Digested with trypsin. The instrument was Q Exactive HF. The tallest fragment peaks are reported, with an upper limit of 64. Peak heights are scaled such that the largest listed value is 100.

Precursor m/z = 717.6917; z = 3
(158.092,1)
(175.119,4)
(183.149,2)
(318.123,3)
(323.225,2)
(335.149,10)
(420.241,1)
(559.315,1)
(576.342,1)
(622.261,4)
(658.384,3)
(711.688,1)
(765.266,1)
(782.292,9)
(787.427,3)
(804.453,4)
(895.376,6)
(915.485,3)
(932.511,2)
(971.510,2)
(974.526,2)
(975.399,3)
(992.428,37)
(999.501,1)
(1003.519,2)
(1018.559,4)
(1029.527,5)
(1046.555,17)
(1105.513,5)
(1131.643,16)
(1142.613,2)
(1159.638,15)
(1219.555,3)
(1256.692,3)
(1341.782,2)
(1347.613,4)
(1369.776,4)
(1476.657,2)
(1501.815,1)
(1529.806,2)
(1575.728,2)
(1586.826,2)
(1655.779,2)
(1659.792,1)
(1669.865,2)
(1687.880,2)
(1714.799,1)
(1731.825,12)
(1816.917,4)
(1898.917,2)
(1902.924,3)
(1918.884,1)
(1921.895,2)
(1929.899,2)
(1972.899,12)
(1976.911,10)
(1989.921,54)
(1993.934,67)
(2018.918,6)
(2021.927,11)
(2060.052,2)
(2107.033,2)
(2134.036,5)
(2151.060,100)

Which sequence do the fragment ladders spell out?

The precursor at m/z 717.6917 with charge 3+ has a neutral mass of 2150.053 Da.

y series, reading in from the C-terminus, initial value water plus a proton (19.018):
y1 175.119: +156.101 = R
y2 335.149: +160.030 = C(+57.02)
y ion 622.261: +287.112 = a gap consistent with T + W
y ion 782.292: +160.031 = C(+57.02)
y ion 895.376: +113.084 = L/I
y ion 992.428: +97.052 = P
y ion 1105.513: +113.085 = L/I
y ion 1219.555: +114.042 = N
y ion 1347.613: +128.058 = Q
y ion 1476.657: +129.044 = E
y ion 1575.728: +99.071 = V
y ion 1731.825: +156.097 = R
Interval from the last y ion to the full peptide (MH+): 419.24 = D with the terminal +304.21

The b series goes from the N-terminus, and its starting value is a proton (1.007):
b1 420.241: +419.234 = D with the terminal +304.21
b2 576.342: +156.101 = R
b4 804.453: +228.111 = a gap consistent with D + L/I, or E + V, or M + P
b5 932.511: +128.058 = Q
b6 1046.555: +114.044 = N
b7 1159.638: +113.083 = L/I
b8 1256.692: +97.054 = P
b9 1369.776: +113.084 = L/I
b10 1529.806: +160.030 = C(+57.02)
b11 1586.826: +57.020 = G
b12 1687.880: +101.054 = T
b13 1816.917: +129.037 = E
The gap from the last b ion to the whole peptide (MH+, less water) is 316.13, which corresponds to a gap consistent with C(+57.02) + R

Answer: the peptide is (tmtpro)-DRVEQNLPLC(cam)GTEC(cam)R, with calculated mass 2150.053 Da. The steps do not tell L from I, so the letters chosen there are not shown by the ladders.

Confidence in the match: near certain, 99%
Ions assigned:
175.119 → y1
335.149 → y2
622.261 → y5
782.292 → y6
895.376 → y7
992.428 → y8
1105.513 → y9
1219.555 → y10
1347.613 → y11
1476.657 → y12
1575.728 → y13
1731.825 → y14
420.241 → b1
576.342 → b2
804.453 → b4
932.511 → b5
1046.555 → b6
1159.638 → b7
1256.692 → b8
1369.776 → b9
1529.806 → b10
1586.826 → b11
1687.880 → b12
1816.917 → b13
158.092 → y1-NH3
318.123 → y2-NH3
765.266 → y6-NH3
975.399 → y8-NH3
1714.799 → y14-NH3
559.315 → b2-NH3
658.384 → b3-NH3
787.427 → b4-NH3
915.485 → b5-NH3
1029.527 → b6-NH3
1142.613 → b7-NH3
1669.865 → b12-H2O
1018.559 → a6
1131.643 → a7
1341.782 → a9
1501.815 → a10
711.688 → prec-H2O³⁺
2151.060 → prec